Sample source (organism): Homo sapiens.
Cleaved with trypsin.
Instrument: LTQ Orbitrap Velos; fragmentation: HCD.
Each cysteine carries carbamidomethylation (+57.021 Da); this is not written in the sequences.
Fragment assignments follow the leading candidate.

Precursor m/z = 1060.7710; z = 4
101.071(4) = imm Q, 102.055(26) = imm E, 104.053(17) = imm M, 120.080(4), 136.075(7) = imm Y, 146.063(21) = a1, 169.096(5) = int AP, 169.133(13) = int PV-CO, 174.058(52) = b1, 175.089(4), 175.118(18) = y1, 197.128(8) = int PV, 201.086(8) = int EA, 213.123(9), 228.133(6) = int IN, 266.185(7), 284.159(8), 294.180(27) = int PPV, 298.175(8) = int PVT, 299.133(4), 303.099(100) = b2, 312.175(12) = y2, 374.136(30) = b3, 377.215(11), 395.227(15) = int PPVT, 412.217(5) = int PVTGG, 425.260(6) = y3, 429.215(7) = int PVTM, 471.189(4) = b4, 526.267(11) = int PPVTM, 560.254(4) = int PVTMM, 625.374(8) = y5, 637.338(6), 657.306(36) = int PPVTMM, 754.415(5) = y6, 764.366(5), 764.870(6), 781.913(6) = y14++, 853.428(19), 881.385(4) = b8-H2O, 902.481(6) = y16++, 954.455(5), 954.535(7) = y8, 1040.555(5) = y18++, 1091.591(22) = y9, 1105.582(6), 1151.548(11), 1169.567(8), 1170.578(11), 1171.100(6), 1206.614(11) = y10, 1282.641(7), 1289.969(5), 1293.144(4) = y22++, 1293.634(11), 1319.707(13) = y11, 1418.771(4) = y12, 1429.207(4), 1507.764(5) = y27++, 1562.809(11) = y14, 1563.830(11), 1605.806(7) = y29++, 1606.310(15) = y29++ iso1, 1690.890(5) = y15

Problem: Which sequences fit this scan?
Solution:
#1 (ac)-MEAPPVTMMPVTGGTINMMEYLLQGSVLDHSLESLIHR [99%]

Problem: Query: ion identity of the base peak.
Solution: The annotation at m/z 303.099 is b2, which stands for the first 2 residues (ME), charge 1+.

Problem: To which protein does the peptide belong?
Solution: Mediator of RNA polymerase II transcription subunit 18 (MED18, Q9BUE0), residues 1 to 38.

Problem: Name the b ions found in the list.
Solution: b1, b2, b3 and b4.